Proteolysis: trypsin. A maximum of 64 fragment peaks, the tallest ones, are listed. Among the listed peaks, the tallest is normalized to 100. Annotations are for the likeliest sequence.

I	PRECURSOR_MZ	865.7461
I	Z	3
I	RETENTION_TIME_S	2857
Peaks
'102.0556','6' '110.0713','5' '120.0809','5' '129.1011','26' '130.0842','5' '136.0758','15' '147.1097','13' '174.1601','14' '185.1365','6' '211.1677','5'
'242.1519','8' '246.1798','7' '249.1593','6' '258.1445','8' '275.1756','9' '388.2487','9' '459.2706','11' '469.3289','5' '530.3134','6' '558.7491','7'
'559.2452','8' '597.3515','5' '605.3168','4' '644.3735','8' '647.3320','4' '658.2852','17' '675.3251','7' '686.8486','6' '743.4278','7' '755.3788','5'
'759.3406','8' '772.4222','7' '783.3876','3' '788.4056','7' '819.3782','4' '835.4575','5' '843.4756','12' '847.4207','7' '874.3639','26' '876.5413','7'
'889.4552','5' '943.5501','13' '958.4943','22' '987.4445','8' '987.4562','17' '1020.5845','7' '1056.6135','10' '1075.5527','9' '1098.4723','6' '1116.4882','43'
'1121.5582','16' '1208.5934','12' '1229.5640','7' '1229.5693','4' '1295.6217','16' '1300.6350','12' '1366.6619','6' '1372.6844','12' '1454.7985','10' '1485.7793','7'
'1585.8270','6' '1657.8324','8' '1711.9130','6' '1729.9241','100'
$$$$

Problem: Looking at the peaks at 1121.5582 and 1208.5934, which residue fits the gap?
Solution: With a residue mass of 87.0320, serine (S) matches the gap of 87.0352.

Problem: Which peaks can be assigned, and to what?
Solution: y2+ +QK (275.1756) | y6+ (644.3735) | y7+ +Q (772.4222) | y8+ +A (843.4756) | y9+ +D (958.4943) | y10+ +Y (1121.5582) | y11+ +S (1208.5934) | y12+ +S (1295.6217) | y13+ +A (1366.6619) | b6+ (658.2852) | b7+ +T (759.3406) | b8+ +D (874.3639) | b9+ +L (987.4445) | b10+ +E (1116.4882) | b11+ +L (1229.5693) | y1-H2O+ (129.1011) | y1-NH3+ (130.0842) | y2-NH3+ (258.1445) | y13-NH3++ (675.3251) | b10-H2O+ (1098.4723) | Imm-E (102.0556) | Imm-Y (136.0758)

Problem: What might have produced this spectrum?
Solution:
1. NPEM[Oxidation]AVTDLELASSYDAQNAAIQK 98%